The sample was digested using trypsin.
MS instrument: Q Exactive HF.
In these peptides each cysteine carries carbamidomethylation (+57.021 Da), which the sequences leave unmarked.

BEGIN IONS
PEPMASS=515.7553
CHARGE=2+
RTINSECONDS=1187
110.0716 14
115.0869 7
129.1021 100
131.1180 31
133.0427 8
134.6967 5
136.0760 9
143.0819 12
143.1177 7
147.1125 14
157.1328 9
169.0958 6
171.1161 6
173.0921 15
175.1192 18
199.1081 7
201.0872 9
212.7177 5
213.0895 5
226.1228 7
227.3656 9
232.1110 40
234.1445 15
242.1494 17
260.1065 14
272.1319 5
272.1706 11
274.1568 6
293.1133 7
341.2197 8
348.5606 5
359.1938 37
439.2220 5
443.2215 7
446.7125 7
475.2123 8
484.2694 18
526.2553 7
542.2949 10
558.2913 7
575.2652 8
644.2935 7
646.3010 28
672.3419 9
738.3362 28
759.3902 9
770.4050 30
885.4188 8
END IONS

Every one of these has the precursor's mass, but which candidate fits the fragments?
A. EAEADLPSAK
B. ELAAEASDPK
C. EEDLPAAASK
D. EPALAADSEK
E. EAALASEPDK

EAALASEPDK, choice E. The b and y ion matches total 2 for A, 3 for B, 2 for C, 1 for D and 6 for E.

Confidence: very high, 99%
Fragment annotation: y1-H2O (129.1021), y1 (147.1125), a2 (173.0921), b2 (201.0872), y3 (359.1938), y5 (575.2652), y6 (646.3010), y7 (759.3902)